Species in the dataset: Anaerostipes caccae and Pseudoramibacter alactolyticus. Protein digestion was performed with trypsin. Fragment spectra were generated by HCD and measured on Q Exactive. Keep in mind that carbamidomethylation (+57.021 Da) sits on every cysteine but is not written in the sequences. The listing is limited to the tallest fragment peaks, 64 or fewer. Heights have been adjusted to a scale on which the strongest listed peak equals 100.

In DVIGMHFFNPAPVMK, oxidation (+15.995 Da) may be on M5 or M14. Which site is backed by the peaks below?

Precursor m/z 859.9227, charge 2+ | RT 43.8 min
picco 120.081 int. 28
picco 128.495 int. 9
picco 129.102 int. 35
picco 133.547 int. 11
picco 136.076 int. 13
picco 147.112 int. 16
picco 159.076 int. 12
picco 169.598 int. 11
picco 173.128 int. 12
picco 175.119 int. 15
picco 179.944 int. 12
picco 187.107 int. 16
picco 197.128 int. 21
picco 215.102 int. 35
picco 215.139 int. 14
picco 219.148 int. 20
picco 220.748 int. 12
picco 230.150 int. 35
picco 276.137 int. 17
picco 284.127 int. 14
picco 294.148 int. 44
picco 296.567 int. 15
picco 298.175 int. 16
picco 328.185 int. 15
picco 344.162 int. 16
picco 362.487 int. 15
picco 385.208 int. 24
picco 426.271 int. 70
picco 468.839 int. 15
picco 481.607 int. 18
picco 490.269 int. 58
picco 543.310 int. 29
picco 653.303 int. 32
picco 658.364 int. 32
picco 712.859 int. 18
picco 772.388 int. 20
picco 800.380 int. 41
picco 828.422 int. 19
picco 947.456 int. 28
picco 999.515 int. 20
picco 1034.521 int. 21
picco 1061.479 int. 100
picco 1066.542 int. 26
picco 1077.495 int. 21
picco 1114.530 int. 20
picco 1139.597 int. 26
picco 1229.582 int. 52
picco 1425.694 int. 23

Supporting ion data: y(4) at 490.269, b(9) at 1061.479 and b(11) at 1229.582. Fit: M14, not M5. site: M14 | peptide: DVIGMHFFNPAPVM(+15.99)K.

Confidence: very high, 99%
Matched peaks: 120.081 imm. F, 129.102 y(1)-18, 147.112 y(1), 187.107 a(2), 197.128 internal PV, 215.102 b(2), 230.150 y(2)-64, 276.137 y(2)-18, 294.148 y(2), 328.185 b(3), 344.162 internal PVM(+15.99), 385.208 b(4), 426.271 y(4)-64, 490.269 y(4), 653.303 b(6), 658.364 y(6), 772.388 y(7), 800.380 b(7), 947.456 b(8), 1061.479 b(9), 1066.542 y(9), 1139.597 y(10)-64, 1229.582 b(11), 1425.694 b(13)